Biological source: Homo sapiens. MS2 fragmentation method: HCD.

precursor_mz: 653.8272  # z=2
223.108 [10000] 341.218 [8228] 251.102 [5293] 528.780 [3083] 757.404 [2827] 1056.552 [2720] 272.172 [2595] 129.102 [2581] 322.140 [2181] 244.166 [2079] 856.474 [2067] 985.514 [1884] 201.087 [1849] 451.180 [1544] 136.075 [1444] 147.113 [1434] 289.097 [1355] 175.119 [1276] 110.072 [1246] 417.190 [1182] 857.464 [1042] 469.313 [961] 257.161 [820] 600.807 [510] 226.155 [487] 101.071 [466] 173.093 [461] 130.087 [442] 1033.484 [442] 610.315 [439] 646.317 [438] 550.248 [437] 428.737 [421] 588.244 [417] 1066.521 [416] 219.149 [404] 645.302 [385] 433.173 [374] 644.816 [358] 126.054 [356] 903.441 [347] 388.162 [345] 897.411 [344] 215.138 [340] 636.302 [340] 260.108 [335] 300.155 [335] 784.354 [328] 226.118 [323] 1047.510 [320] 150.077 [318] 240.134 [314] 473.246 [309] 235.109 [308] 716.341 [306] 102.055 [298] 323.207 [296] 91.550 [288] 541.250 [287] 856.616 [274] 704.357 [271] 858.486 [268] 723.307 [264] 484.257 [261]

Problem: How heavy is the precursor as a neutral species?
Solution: 1305.640 Da, obtained as 2 × (m/z − 1.00728).

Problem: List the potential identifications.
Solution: SYAEVC(+57.02)QKPPK (confidence 0.99)

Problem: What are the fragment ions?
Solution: y1 +K (147.113), y2 +P (244.166), y3 +P (341.218), y4 +K (469.313), y6 +C(+57.02)Q (757.404), y7 +V (856.474), y7 2+ (428.737), y8 +E (985.514), y9 +A (1056.552), y9 2+ (528.780), y10 2+ +Y (610.315), b2 +SY (251.102), b3 +A (322.140), b4 +E (451.180), b5 +V (550.248), y1-H2O (129.102), y1-NH3 (130.087), y2-H2O (226.155), y3-H2O (323.207), y8-H2O 2+ (484.257), b4-H2O (433.173), a2 (223.108), precursor-H2O 2+ (644.816), int. AE-CO (173.093), int. AE (201.087), int. YA (235.109), int. QK (257.161), int. VC(+57.02) (260.108), int. C(+57.02)Q (289.097), int. AEV (300.155), int. VC(+57.02)Q (388.162), int. C(+57.02)QK (417.190), Q immonium (101.071), E immonium (102.055), Y immonium (136.075)

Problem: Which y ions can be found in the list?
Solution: y1, y2, y3, y4, y6, y7, y8, y9 and y10.

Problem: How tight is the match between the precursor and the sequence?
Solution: The computed m/z is 653.8266; the error is therefore +0.9 ppm.

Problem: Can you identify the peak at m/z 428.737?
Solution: What appears at m/z 428.737 is y7 2+, namely the last 7 residues (VCQKPPK), charge 2+.

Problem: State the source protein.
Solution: La-related protein 4 (LARP4, Q71RC2), residues 618 to 628.